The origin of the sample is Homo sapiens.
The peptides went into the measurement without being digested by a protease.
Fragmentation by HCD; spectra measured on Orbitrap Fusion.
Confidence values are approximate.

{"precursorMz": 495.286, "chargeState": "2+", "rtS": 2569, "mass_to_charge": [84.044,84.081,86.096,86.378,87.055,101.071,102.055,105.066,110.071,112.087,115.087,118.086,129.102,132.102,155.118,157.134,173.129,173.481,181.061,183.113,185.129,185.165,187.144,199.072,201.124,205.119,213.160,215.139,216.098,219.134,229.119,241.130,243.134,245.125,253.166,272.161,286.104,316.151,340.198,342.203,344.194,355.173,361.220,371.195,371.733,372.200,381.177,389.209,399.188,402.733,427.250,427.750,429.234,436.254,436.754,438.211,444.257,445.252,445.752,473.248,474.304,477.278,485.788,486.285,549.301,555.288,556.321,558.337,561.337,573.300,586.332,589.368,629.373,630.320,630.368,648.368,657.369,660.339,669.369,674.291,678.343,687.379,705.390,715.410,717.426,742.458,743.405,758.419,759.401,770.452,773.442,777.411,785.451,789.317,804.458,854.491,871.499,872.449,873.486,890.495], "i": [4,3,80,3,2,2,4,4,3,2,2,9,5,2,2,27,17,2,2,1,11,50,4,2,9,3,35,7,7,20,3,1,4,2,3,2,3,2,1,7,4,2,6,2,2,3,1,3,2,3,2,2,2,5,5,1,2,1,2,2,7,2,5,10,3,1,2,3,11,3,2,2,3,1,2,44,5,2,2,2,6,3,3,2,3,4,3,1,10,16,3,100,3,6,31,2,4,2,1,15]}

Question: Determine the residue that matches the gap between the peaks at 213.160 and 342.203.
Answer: The distance between the peaks is 129.043, which fits the residue mass of glutamate (E), 129.043.

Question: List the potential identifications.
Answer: VLESSIRSV, 99%

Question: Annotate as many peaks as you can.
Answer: 118.086 y(1) | 205.119 y(2) | 361.220 y(3) | 474.304 y(4) | 561.337 y(5) | 648.368 y(6) | 777.411 y(7) | 389.209 y(7)^2 | 890.495 y(8) | 445.752 y(8)^2 | 213.160 b(2) | 342.203 b(3) | 429.234 b(4) | 785.451 b(7) | 344.194 y(3)-NH3 | 759.401 y(7)-H2O | 185.165 a(2) | 486.285 prec-H2O^2 | 173.129 internal-SI-CO | 183.113 internal-SI-H2O | 201.124 internal-SI | 215.139 internal-LE-CO | 243.134 internal-LE | 444.257 internal-SSIR | 84.044 immonium E-H2O | 86.096 immonium L/I | 102.055 immonium E | 112.087 immonium R-NH3
Looks chimeric with: ALSQRTITV [z=2] - 185.129 b(2) | 219.134 y(2) | 272.161 b(3) | 556.321 b(5) | 589.368 y(5) | 657.369 b(6) | 717.426 y(6) | 770.452 b(7) | 804.458 y(7) | 871.499 b(8)